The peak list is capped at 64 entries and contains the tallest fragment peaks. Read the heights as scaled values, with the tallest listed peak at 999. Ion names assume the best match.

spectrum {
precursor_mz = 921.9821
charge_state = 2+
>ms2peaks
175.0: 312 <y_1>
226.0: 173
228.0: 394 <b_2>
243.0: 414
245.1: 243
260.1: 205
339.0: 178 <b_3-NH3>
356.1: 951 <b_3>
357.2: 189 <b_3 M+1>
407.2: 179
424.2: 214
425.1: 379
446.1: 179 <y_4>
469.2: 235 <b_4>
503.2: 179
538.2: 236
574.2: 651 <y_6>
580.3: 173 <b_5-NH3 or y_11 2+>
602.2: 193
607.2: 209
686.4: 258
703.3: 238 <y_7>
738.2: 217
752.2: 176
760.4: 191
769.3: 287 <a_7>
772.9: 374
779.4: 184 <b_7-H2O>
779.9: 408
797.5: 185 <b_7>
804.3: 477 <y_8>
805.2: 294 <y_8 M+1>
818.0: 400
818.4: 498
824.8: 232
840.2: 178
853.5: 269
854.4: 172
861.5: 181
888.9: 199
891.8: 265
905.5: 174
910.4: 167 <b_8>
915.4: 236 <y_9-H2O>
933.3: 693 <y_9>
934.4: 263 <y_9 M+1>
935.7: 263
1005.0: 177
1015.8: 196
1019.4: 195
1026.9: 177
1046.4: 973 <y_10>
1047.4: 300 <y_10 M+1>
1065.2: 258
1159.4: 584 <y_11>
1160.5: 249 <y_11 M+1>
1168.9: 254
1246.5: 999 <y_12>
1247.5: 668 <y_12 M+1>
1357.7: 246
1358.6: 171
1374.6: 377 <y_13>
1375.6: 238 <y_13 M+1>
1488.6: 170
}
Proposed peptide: INQLQSLIETEGAAAER [99%]
Calculated mass: 1841.9483 Da | Mass error: +0.7 ppm | Intensity explained: 54% | Bond coverage: 12 of 16 | Protein's organism: Trichodesmium erythraeum | Order taken from the database: I1-N2, G12-A13, A14-E16

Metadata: The sample is from Trichodesmium erythraeum IMS101. Recorded for this sample: strain: IMS101. The protease used was trypsin. Instrument of acquisition: Orbitrap Fusion. Fragment masses are of low resolution, good to about 0.5 m/z.